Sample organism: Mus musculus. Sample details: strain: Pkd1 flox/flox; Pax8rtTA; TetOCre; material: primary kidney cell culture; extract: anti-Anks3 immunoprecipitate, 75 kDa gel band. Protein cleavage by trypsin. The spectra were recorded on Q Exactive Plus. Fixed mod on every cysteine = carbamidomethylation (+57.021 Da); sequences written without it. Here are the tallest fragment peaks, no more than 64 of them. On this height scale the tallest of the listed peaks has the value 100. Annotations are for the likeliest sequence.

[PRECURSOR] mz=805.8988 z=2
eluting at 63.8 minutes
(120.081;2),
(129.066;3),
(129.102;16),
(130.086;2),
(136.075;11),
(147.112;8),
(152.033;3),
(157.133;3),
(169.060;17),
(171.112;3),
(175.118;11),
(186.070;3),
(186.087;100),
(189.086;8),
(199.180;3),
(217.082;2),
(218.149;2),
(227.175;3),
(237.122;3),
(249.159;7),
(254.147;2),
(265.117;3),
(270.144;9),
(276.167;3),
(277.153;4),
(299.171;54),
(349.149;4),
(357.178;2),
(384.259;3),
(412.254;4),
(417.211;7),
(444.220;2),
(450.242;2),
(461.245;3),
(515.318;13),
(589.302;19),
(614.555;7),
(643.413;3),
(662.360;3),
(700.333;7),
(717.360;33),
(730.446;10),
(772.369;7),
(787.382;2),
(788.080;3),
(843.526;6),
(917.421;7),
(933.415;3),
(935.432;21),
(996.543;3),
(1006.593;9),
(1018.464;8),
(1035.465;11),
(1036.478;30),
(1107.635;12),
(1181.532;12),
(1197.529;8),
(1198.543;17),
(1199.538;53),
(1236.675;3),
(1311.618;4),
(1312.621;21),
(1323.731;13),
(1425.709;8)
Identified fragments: 175.118 [y1] | 276.167 [y2] | 461.245 [y4] | 589.302 [y6] | 717.360 [y7] | 935.432 [y8] | 1036.478 [y9] | 1199.538 [y10] | 1312.621 [y11] | 1425.709 [y12] | 186.087 [b2] | 299.171 [b3] | 412.254 [b4] | 444.220 [y4-17] | 700.333 [y7-17] | 917.421 [y8-18] | 1018.464 [y9-18] | 1181.532 [y10-18] | 169.060 [b2-17] | 384.259 [a4] | 129.066 [internal GA] | 199.180 [internal II-28] | 227.175 [internal II] | 237.122 [internal YT-28] | 249.159 [internal IY-28] | 265.117 [internal YT] | 277.153 [internal IY] | 136.075 [imm. Y]
First choice: GQIIYTW[Dioxidation]QGANATR
Chance of being right: 90%
PTMs: dioxidation on W7
Chemical formula: C70H107N21O23
Calculated monoisotopic mass: 1609.7849 Da
Error: -1.1 ppm
Backbone bonds with an ion: 10 of 13
Species: Mus musculus